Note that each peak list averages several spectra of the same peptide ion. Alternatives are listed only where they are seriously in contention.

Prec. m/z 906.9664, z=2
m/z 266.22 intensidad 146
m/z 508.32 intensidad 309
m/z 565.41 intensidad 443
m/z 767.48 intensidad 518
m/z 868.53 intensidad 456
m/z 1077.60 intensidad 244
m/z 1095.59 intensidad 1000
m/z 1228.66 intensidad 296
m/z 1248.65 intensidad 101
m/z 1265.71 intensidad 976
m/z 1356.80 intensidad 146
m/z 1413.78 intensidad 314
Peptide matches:
- IGVMFGNPETTTGGNAL[+6.0201]K | highly likely
Mods: a heavy SILAC label on L17
Intensity explained: 65%
Stretches of unproven order: I1-F5, G6-E9, G14-A16, L17-K18
Explained peaks:
m/z 266.22 intensidad 146 "y2"
m/z 508.32 intensidad 309 "y5"
m/z 565.41 intensidad 443 "y6"
m/z 767.48 intensidad 518 "y8"
m/z 868.53 intensidad 456 "y9"
m/z 1077.60 intensidad 244 "y11-NH3"
m/z 1095.59 intensidad 1000 "unknown"
m/z 1228.66 intensidad 296 "unknown"
m/z 1248.65 intensidad 101 "b12"
m/z 1265.71 intensidad 976 "y13"
m/z 1356.80 intensidad 146 "unknown"
m/z 1413.78 intensidad 314 "unknown"

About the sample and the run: Species: Escherichia coli. The fragments were produced by HCD. The fragment scans are low resolution (about ±0.5 m/z).